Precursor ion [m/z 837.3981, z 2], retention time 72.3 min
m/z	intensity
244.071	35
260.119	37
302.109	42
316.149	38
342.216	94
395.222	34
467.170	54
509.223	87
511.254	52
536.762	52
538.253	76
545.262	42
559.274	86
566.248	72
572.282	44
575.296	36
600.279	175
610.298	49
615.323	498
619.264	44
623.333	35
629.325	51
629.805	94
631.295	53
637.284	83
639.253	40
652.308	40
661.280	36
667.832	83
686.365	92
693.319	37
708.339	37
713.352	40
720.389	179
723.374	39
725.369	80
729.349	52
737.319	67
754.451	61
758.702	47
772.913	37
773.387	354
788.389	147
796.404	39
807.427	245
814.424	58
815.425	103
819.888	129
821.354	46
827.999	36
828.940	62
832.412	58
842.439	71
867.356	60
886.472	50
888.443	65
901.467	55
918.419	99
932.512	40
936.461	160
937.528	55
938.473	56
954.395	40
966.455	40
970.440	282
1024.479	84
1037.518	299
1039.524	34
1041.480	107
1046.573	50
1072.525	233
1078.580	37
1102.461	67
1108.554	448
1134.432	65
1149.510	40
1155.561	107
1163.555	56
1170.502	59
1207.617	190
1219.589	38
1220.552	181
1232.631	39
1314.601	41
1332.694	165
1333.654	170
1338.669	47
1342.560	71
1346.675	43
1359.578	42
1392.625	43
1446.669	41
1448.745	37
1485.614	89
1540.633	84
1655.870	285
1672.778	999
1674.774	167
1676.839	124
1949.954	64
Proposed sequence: YSSEVATESPLDFTK
Confidence: 99%
Elemental formula: C74H112N16O28 | Calculated monoisotopic mass: 1672.7832 Da | Explained intensity: 20% | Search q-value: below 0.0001 | Protein match: Nucleolar complex protein 3 homolog (NOC3L, Q8WTT2) | Protein positions: 779-793 | Order taken from the database: Y1-E4, L11-D12, F13-K15
Explained peaks: 395.222 y3; 623.333 y5; 720.389 y6; 807.427 y7; 936.461 y8; 1037.518 y9; 1108.554 y10; 1207.617 y11; 467.170 b4; 566.248 b5; 637.284 b6; 867.356 b8; 954.395 b9; 619.264 b6-H2O

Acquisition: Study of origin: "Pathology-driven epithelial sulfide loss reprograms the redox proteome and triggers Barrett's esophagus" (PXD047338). In terms of species, the sample is from Homo sapiens. Sample conditions: material: esophageal biopsy. Cleavage enzyme: trypsin. MS/MS acquired on timsTOF Pro 2.